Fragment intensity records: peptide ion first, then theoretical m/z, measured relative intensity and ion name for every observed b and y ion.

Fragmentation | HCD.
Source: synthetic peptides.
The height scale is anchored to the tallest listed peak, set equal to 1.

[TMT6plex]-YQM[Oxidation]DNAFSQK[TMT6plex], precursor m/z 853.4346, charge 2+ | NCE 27
* [376.276]=0.500 = y_1
* [393.234]=0.520 = b_1
* [504.334]=0.240 = y_2
* [521.292]=0.370 = b_2
* [591.366]=0.430 = y_3
* [657.321]=0.070 = y_9²⁺
* [668.328]=0.100 = b_3
* [738.435]=0.290 = y_4
* [783.354]=0.760 = b_4
* [809.472]=0.180 = y_5
* [897.397]=0.090 = b_5
* [923.515]=1.000 = y_6
* [968.435]=0.160 = b_6
* [1038.542]=0.200 = y_7
* [1115.503]=0.130 = b_7
* [1185.577]=0.120 = y_8
* [1313.636]=0.190 = y_9
* [1330.594]=0.120 = b_9

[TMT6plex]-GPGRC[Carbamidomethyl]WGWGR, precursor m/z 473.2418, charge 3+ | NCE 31
* [175.119]=1.000 = y_1
* [232.140]=0.150 = y_2
* [287.192]=0.170 = b_1
* [299.187]=0.450 = b_4²⁺
* [379.202]=0.120 = b_5²⁺
* [411.179]=0.050 = y_6²⁺
* [418.220]=0.170 = y_3
* [441.266]=0.190 = b_3
* [472.242]=0.060 = b_6²⁺
* [475.241]=0.800 = y_4
* [500.753]=0.250 = b_7²⁺
* [566.267]=0.140 = y_9²⁺
* [593.793]=0.410 = b_8²⁺
* [622.303]=0.630 = b_9²⁺
* [661.320]=0.490 = y_5
* [821.351]=0.370 = y_6

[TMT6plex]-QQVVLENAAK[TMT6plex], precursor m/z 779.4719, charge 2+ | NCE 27
* [358.229]=0.810 = b_1
* [376.276]=0.720 = y_1
* [447.313]=0.430 = y_2
* [486.287]=0.650 = b_2
* [487.298]=0.090 = y_7²⁺
* [518.350]=0.230 = y_3
* [585.356]=0.940 = b_3
* [632.393]=0.700 = y_4
* [684.424]=1.000 = b_4
* [761.435]=0.630 = y_5
* [797.508]=0.690 = b_5
* [874.520]=0.880 = y_6
* [926.551]=0.510 = b_6
* [973.588]=0.710 = y_7
* [1040.594]=0.170 = b_7
* [1072.656]=0.320 = y_8
* [1111.631]=0.220 = b_8
* [1200.715]=0.510 = y_9

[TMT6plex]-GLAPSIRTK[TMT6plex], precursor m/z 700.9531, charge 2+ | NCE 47
* [287.192]=0.990 = b_1
* [376.276]=0.910 = y_1
* [400.276]=1.000 = b_2
* [471.313]=0.810 = b_3
* [477.323]=0.430 = y_2
* [633.424]=0.130 = y_3
* [655.398]=0.230 = b_5
* [930.593]=0.210 = y_6
* [1001.630]=0.140 = y_7

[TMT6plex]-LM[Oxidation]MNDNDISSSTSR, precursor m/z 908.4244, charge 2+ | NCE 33
* [175.119]=0.281 = y_1
* [262.151]=0.049 = y_2
* [343.254]=0.610 = b_1
* [363.199]=0.061 = y_3
* [450.231]=0.037 = y_4
* [490.290]=0.134 = b_2
* [624.295]=0.195 = y_6
* [737.379]=1.000 = y_7
* [850.400]=0.122 = b_5
* [852.406]=0.159 = y_8
* [966.449]=0.524 = y_9
* [1079.470]=0.232 = b_7
* [1081.476]=0.061 = y_10
* [1195.519]=0.073 = y_11
* [1326.559]=0.134 = y_12

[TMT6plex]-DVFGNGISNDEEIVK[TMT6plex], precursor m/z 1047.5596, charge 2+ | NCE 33
* [345.197]=0.500 = b_1
* [376.276]=1.000 = y_1
* [444.266]=0.395 = b_2
* [475.344]=0.395 = y_2
* [588.428]=0.209 = y_3
* [591.334]=0.337 = b_3
* [648.355]=0.140 = b_4
* [717.471]=0.105 = y_4
* [762.398]=0.198 = b_5
* [819.420]=0.209 = b_6
* [846.513]=0.302 = y_5
* [932.504]=0.279 = b_7
* [961.540]=0.081 = y_6
* [1075.583]=0.070 = y_7
* [1133.579]=0.047 = b_9
* [1162.615]=0.244 = y_8
* [1248.606]=0.186 = b_10
* [1275.699]=0.035 = y_9
* [1332.721]=0.093 = y_10
* [1377.648]=0.035 = b_11
* [1503.785]=0.081 = y_12
* [1506.691]=0.070 = b_12
* [1619.775]=0.047 = b_13
* [1650.854]=0.058 = y_13
* [1718.844]=0.047 = b_14

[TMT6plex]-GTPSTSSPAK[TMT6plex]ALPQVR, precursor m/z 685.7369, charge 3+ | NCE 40
* [175.119]=0.990 = y_1
* [274.187]=0.100 = y_2
* [287.192]=0.520 = b_1
* [342.214]=0.030 = y_6²⁺
* [388.239]=1.000 = b_2
* [402.246]=0.040 = y_3
* [485.292]=0.010 = b_3
* [499.299]=0.800 = y_4
* [520.843]=0.100 = y_7²⁺
* [556.361]=0.050 = y_8²⁺
* [572.324]=0.240 = b_4
* [604.887]=0.480 = y_9²⁺
* [612.383]=0.260 = y_5
* [648.404]=0.150 = y_10²⁺
* [673.372]=0.280 = b_5
* [683.420]=0.400 = y_6
* [686.895]=0.480 = b_10²⁺
* [691.919]=0.110 = y_11²⁺
* [722.414]=0.580 = b_11²⁺
* [760.404]=0.240 = b_6
* [778.956]=0.380 = b_12²⁺
* [785.959]=0.080 = y_13²⁺
* [827.482]=0.030 = b_13²⁺
* [834.486]=0.670 = y_14²⁺
* [847.436]=0.350 = b_7
* [885.010]=0.060 = y_15²⁺
* [891.512]=0.150 = b_14²⁺
* [941.046]=0.190 = b_15²⁺
* [1015.526]=0.120 = b_9
* [1040.678]=0.090 = y_7
* [1111.715]=0.110 = y_8
* [1208.768]=0.340 = y_9
* [1295.800]=0.130 = y_10
* [1372.784]=0.030 = b_10
* [1382.832]=0.130 = y_11
* [1483.879]=0.050 = y_12
* [1570.911]=0.070 = y_13
* [1667.964]=0.050 = y_14

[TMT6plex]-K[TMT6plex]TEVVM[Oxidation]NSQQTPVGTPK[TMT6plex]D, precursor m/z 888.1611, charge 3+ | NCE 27
* [409.263]=0.045 = b_3²⁺
* [458.797]=0.061 = b_4²⁺
* [471.777]=0.258 = y_7²⁺
* [508.331]=0.091 = b_5²⁺
* [522.300]=0.076 = y_8²⁺
* [581.849]=0.091 = b_6²⁺
* [588.355]=0.545 = y_3
* [638.870]=0.091 = b_7²⁺
* [682.386]=0.182 = b_8²⁺
* [689.403]=0.091 = y_4
* [746.425]=0.727 = y_5
* [810.445]=0.530 = b_10²⁺
* [817.518]=0.045 = b_3
* [845.493]=0.091 = y_6
* [860.969]=0.621 = b_11²⁺
* [916.587]=0.076 = b_4
* [942.546]=1.000 = y_7
* [959.029]=0.076 = b_13²⁺
* [987.540]=0.015 = b_14²⁺
* [1015.655]=0.106 = b_5
* [1038.064]=0.030 = b_15²⁺
* [1043.593]=0.197 = y_8
* [1162.691]=0.030 = b_6
* [1171.652]=0.061 = y_9
* [1276.734]=0.030 = b_7
* [1363.766]=0.030 = b_8
* [1491.824]=0.015 = b_9
* [1619.883]=0.015 = b_10
* [1720.930]=0.015 = b_11

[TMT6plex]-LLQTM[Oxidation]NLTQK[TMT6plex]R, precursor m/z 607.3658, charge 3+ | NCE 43
* [175.119]=0.480 = y_1
* [266.692]=0.040 = y_2²⁺
* [330.721]=0.140 = y_3²⁺
* [343.254]=1.000 = b_1
* [381.245]=0.060 = y_4²⁺
* [437.787]=0.070 = y_5²⁺
* [456.338]=0.860 = b_2
* [494.809]=0.090 = y_6²⁺
* [532.377]=0.030 = y_2
* [584.397]=0.480 = b_3
* [660.435]=0.040 = y_3
* [685.445]=0.220 = b_4
* [761.483]=0.090 = y_4
* [832.480]=0.040 = b_5
* [874.567]=0.040 = y_5
* [988.610]=0.050 = y_6

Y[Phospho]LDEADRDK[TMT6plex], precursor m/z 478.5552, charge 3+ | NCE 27
* [324.206]=0.020 = y_3²⁺
* [357.121]=0.060 = b_2
* [376.276]=0.010 = y_1
* [381.719]=0.030 = y_4²⁺
* [417.238]=0.120 = y_5²⁺
* [472.148]=0.010 = b_3
* [481.759]=0.180 = y_6²⁺
* [539.272]=1.000 = y_7²⁺
* [595.814]=0.140 = y_8²⁺